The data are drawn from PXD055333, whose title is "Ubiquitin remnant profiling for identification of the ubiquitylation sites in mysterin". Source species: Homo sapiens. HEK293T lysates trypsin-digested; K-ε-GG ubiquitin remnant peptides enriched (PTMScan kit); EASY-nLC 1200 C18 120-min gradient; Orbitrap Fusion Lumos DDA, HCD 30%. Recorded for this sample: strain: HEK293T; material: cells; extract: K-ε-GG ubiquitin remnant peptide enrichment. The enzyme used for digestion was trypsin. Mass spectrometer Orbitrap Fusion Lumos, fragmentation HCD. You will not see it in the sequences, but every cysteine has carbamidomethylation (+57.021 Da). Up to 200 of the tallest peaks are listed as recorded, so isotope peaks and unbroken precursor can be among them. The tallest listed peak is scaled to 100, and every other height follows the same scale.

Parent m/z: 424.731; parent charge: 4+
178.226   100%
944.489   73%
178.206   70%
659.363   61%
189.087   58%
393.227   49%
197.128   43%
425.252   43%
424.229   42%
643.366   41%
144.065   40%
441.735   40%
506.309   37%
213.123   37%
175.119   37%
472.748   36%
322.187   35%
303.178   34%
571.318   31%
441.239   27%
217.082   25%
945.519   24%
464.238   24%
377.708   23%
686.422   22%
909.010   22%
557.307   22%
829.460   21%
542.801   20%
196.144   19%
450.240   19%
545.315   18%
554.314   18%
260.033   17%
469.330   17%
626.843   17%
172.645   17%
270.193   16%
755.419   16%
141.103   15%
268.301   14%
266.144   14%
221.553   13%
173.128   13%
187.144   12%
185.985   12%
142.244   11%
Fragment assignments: 175.119 y_1+ +R | 322.187 y_2+ +F | 393.227 y_3+ +A | 506.309 y_4+ +L | 643.366 y_5+ +H | 450.240 y_7++ +QQ | 571.318 y_8++ +K[GG] | 377.708 y_6-NH3++ | 441.735 y_7-NH3++
Hits:
  QLANQK[GG]QQHLAFR	0.99
Mods: a diglycine remnant of ubiquitin on K6
Molecular formula: C73H118N26O21
Theoretical neutral mass: 1694.8965 Da
Explained intensity: 22%
Bonds covered: 7 of 12
From protein: Pre-rRNA-processing protein TSR1 homolog (TSR1, Q2NL82)
Species: Homo sapiens
Precursor neutral mass: 1694.895 Da
Probable co-eluting peptide: ELSDAVNVRDR/3 at m/z 425.22, with 545.315 y_4+ | 659.363 y_5+ | 829.460 y_7+ | 944.489 y_8+